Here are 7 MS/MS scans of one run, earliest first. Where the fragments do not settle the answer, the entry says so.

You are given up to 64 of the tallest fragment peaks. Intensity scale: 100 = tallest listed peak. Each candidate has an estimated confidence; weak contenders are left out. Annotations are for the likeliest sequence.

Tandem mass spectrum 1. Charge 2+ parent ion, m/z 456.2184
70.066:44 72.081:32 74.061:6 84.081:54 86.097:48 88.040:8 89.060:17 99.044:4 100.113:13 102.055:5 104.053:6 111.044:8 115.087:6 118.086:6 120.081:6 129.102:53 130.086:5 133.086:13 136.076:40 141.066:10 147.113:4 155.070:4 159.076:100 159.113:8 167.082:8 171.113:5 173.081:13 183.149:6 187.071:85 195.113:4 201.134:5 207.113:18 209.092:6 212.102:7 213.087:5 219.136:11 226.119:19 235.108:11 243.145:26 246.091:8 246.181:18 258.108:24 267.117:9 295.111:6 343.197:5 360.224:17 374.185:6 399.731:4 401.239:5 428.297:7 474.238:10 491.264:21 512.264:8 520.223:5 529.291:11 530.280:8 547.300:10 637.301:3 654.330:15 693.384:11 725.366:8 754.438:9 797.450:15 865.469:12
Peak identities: 72.081: imm(V); 84.081: imm(K-NH3); 88.040: a1; 104.053: imm(M); 118.086: y1; 136.076: imm(Y); 159.076: a2; 187.071: b2; 207.113: int. AY-CO; 235.108: int. AY; 243.145: int. NK; 246.091: int. MN; 246.181: y2; 258.108: b3; 267.117: int. YM-CO; 295.111: int. YM; 343.197: y3-NH3; 360.224: y3; 374.185: int. MNK; 474.238: y4-NH3; 491.264: y4; 637.301: y5-NH3; 654.330: y5; 725.366: y6
First choice: DAAYMNKV
Confidence in the match: 95%
Molecular formula: C39H62N10O13S; Calculated mass: 910.4219 Da; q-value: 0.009

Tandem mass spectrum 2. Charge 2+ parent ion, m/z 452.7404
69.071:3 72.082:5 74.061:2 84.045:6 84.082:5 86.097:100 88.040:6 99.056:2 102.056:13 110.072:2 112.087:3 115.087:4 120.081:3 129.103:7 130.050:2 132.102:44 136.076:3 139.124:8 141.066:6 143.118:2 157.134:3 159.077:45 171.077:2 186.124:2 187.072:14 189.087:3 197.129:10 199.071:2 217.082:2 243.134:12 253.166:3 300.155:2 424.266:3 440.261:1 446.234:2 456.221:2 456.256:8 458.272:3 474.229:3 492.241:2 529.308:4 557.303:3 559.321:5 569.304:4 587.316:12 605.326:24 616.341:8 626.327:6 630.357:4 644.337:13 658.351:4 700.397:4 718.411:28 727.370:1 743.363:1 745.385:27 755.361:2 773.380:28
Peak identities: 74.061: imm(T); 84.045: imm(E-H2O); 86.097: imm(L/I); 88.040: a1; 102.056: imm(E); 112.087: imm(R-NH3); 132.102: y1; 159.077: a2; 171.077: int. TS-H2O; 187.072: b2; 189.087: int. TS; 199.071: int. SE-H2O; 217.082: int. SE; 243.134: y2-H2O; 300.155: b3; 456.256: b4; 458.272: int. IRTS; 474.229: int. RTSE; 529.308: a5; 557.303: b5; 587.316: y5-H2O; 605.326: y5; 616.341: a6; 626.327: b6-H2O; 644.337: b6; 700.397: y6-H2O; 718.411: y6; 745.385: a7; 773.380: b7
First choice: DAIRTSEI
Confidence in the match: 95%
Molecular formula: C37H65N11O15; Calculated mass: 903.4662 Da; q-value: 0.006

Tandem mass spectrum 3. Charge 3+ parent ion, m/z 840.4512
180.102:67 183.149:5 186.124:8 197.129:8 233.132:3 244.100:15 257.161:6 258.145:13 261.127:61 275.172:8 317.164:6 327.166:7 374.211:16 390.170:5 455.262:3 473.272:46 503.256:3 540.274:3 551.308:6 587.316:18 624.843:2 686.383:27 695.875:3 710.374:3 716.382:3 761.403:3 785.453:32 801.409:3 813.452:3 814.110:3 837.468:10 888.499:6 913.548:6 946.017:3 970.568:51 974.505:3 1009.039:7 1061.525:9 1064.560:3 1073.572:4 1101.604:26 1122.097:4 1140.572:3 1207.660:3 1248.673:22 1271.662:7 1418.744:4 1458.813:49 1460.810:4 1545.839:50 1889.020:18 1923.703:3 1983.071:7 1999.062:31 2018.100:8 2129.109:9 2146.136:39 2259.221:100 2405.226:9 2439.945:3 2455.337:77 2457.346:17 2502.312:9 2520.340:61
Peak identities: nothing assigned
First choice: no reliable match

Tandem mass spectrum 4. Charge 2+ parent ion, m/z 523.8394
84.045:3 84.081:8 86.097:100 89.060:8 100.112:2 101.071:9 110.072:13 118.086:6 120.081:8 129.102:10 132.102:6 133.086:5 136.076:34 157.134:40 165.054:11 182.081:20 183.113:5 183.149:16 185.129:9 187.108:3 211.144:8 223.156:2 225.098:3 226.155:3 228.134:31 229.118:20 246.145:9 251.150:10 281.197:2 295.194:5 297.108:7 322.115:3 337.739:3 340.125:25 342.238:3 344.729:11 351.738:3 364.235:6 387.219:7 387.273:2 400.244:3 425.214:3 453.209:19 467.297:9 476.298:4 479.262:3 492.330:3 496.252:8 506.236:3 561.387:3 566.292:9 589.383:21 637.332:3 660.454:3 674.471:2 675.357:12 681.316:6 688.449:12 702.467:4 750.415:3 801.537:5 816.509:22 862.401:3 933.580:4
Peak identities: 84.045: imm(Q-NH3); 84.081: imm(K-NH3); 86.097: imm(L/I); 101.071: imm(Q); 110.072: imm(H); 118.086: y1; 183.149: a2; 211.144: b2; 228.134: y2-H2O; 229.118: y2-NH3; 246.145: y2; 295.194: b5++; 351.738: b6++; 364.235: int. LHI; 467.297: y8++; 476.298: int. PKLH; 492.330: int. KLHI; 561.387: a5; 589.383: b5; 674.471: a6; 688.449: int. PKLHIV; 702.467: b6; 801.537: b7; 933.580: y8
First choice: LPKLHIVQV
Confidence in the match: 90%
Molecular formula: C50H87N13O11; Calculated mass: 1045.6648 Da; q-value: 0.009

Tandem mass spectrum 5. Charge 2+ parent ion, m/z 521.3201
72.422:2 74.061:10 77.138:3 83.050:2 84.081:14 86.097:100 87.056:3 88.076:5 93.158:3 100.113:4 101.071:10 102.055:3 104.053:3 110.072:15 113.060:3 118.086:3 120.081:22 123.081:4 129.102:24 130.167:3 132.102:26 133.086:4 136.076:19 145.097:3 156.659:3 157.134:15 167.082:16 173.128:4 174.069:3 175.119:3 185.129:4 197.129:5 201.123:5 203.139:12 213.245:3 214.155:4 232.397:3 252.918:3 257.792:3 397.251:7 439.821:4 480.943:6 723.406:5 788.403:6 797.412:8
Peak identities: nothing assigned
First choice: none found

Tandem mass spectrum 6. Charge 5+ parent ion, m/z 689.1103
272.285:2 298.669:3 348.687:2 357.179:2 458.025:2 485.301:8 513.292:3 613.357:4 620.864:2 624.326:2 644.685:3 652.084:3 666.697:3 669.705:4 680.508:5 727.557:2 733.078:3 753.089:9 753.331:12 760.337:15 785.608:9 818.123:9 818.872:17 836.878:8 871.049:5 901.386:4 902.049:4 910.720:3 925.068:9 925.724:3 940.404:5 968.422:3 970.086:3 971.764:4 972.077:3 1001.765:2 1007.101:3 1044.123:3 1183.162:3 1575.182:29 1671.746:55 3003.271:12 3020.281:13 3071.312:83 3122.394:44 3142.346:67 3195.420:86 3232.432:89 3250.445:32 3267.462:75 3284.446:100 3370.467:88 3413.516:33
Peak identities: nothing assigned
First choice: unknown

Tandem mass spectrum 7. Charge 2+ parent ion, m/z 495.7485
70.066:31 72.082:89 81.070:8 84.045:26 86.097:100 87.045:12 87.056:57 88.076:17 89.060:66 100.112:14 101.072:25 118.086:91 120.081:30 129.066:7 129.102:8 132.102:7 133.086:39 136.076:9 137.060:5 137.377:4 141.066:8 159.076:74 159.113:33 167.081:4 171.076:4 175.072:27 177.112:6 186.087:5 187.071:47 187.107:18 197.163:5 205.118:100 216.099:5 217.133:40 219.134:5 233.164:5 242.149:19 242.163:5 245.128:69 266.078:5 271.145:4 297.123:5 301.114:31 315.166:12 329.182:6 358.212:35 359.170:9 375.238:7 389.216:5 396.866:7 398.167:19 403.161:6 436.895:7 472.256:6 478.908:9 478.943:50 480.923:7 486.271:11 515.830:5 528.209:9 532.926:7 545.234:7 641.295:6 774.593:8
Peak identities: 70.066: imm(P); 72.082: imm(V); 84.045: imm(Q-NH3); 86.097: imm(L/I); 87.056: imm(N); 101.072: imm(Q); 118.086: y1; 120.081: imm(F); 159.076: a2; 186.087: int. AN; 187.071: b2; 187.107: y2-H2O; 205.118: y2; 216.099: int. QS; 217.133: int. PF-CO; 242.149: int. LQ; 245.128: int. PF; 301.114: b3; 315.166: y3-H2O; 329.182: int. LQS; 358.212: int. PFL; 359.170: int. NPF; 389.216: int. FLQ; 398.167: b4; 472.256: int. NPFL; 486.271: int. PFLQ; 528.209: b5-NH3; 545.234: b5; 641.295: b6-NH3
First choice: DANPFLQSV
Confidence in the match: 95%
Molecular formula: C44H67N11O15; Calculated mass: 989.4818 Da; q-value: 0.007

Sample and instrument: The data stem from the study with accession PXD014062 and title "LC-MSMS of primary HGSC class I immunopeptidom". Species sampled: Homo sapiens. The sample: material: ovarian tumor tissue; clinical group: high-grade serous ovarian carcinoma; extract: MHC class I immunoprecipitated peptides (W6/32). No protease digestion was performed before the peptides were measured. For these measurements the instrument was Q Exactive HF.